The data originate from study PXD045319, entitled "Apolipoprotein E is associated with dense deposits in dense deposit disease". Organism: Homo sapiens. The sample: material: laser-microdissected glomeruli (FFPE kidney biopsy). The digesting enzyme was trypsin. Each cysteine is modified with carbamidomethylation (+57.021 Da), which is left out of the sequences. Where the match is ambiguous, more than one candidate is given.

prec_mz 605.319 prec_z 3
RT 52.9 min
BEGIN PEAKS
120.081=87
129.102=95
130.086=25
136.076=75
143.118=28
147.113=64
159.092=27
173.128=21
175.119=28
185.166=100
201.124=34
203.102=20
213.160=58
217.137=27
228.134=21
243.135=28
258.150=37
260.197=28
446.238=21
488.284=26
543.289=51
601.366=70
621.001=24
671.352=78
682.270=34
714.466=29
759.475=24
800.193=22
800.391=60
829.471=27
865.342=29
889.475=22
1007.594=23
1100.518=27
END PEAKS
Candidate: GRDTLQEANDILNNLK 99%
Modifications: none
Calculated mass: 1812.9330 Da
Explained intensity: 38%
Cleavages seen: 8 of 15
Organism: Homo sapiens
Stretches of unproven order: G1-L5, A8-N9, D10-I11
Ion assignments: y1-18 = 129.102 | y1-17 = 130.086 | y1 = 147.113 | y2 = 260.197 | y4 = 488.284 | b5 = 543.289 | y5 = 601.366 | b6 = 671.352 | b7 = 800.391 | y7 = 829.471